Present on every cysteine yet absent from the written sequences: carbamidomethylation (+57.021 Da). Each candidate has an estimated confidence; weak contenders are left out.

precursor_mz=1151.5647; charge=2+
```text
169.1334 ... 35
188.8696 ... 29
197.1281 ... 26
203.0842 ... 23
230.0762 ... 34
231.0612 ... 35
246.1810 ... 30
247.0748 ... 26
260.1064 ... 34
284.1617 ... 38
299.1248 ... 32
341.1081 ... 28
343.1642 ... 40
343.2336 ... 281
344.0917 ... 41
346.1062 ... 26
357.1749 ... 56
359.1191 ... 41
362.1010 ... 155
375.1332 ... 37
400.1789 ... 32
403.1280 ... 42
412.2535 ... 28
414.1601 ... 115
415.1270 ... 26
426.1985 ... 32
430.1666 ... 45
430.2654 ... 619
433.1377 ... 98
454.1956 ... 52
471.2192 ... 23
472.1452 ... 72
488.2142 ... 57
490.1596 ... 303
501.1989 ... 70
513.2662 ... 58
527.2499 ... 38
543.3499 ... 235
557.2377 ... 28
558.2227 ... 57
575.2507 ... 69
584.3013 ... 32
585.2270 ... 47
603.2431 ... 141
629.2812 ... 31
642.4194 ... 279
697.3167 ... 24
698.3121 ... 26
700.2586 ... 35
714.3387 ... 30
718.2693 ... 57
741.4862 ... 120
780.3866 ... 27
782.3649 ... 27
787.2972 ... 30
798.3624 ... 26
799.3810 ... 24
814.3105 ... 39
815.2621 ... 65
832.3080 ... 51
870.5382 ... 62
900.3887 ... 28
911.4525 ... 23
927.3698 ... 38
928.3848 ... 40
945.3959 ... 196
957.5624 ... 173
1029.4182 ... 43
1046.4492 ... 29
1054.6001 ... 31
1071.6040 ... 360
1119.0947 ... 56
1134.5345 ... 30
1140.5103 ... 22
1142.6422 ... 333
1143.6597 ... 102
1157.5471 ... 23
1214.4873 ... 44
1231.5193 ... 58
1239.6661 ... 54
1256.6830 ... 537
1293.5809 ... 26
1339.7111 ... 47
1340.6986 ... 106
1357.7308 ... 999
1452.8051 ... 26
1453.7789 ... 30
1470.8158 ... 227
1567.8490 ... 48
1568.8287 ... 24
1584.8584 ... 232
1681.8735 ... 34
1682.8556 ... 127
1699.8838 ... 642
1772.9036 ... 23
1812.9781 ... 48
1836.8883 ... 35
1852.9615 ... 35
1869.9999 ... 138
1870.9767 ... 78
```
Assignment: DDMAGIDNLTNANSEVVISPVK
Reliability: high
Calculated mass: 2301.1158 Da
Matched intensity: 80%
Cleavages seen: 18 of 21
Taxon: Segatella baroniae
Observed mass: 2301.115 Da
Order not shown by the fragments: S14-E15, V21-K22
Fragment ions:
- PV-CO internal, 169.1334
- PV internal, 197.1281
- MA internal, 203.0842
- DN internal, 230.0762
- b2, 231.0612
- y2, 246.1810
- DM internal, 247.0748
- MAG internal, 260.1064
- SPV internal, 284.1617
- y3, 343.2336
- b3-H2O, 344.0917
- AGID internal, 357.1749
- b3, 362.1010
- DMAG internal, 375.1332
- y4-H2O, 412.2535
- b4-H2O, 415.1270
- y4, 430.2654
- b4, 433.1377
- b5-H2O, 472.1452
- b5, 490.1596
- y5, 543.3499
- a6, 575.2507
- b6, 603.2431
- y6, 642.4194
- b7-H2O, 700.2586
- b7, 718.2693
- y7, 741.4862
- b8-H2O, 814.3105
- b8, 832.3080
- b9, 945.3959
- y9, 957.5624
- b10-NH3, 1029.4182
- b10, 1046.4492
- y10, 1071.6040
- y11, 1142.6422
- b12-NH3, 1214.4873
- b12, 1231.5193
- y12-NH3, 1239.6661
- y12, 1256.6830
- y13-H2O, 1339.7111
- y13-NH3, 1340.6986
- y13, 1357.7308
- y14-H2O, 1452.8051
- y14-NH3, 1453.7789
- y14, 1470.8158
- y15, 1584.8584
- y16-H2O, 1681.8735
- y16-NH3, 1682.8556
- y16, 1699.8838
- y17, 1812.9781
- y18-NH3, 1852.9615
- y18, 1869.9999

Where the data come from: The sample was taken from Segatella baroniae B14. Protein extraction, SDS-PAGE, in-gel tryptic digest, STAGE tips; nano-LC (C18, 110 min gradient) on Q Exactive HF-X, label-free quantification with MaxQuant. The sample: strain: B14; material: cells; medium: M2-B. The digest was prepared with trypsin. Fragmentation: HCD.